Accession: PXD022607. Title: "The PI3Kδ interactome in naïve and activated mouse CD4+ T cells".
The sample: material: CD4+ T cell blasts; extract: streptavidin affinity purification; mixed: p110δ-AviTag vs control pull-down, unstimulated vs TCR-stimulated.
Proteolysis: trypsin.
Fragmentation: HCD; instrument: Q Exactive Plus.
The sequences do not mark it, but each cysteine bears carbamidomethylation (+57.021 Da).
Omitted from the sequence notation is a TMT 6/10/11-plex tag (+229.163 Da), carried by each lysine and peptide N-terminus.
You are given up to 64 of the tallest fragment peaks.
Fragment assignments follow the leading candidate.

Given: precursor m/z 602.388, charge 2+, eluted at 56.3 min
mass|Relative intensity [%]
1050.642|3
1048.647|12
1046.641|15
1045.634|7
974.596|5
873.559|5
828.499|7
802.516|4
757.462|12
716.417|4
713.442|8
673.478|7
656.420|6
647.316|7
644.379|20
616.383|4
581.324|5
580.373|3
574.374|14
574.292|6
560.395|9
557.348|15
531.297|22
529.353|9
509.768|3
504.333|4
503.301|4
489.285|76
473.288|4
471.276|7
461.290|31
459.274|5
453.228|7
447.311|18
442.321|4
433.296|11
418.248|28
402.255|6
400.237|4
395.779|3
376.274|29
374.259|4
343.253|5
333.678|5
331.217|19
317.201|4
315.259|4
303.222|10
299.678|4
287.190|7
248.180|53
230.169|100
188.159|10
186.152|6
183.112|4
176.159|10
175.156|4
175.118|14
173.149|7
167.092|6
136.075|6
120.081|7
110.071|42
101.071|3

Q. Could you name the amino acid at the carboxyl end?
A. Lysine, written K.

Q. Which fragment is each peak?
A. 376.274 y1, 447.311 y2, 560.395 y3, 673.478 y4, 802.516 y5, 873.559 y6, 331.217 b1, 402.255 b2, 531.297 b3, 644.379 b4, 757.462 b5, 828.499 b6, 303.222 a1, 374.259 a2, 503.301 a3, 616.383 a4, 230.169 intact tag

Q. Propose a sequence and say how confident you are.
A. TAELLAK
Est. probability: 0.99

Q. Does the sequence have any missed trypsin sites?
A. Count: 0.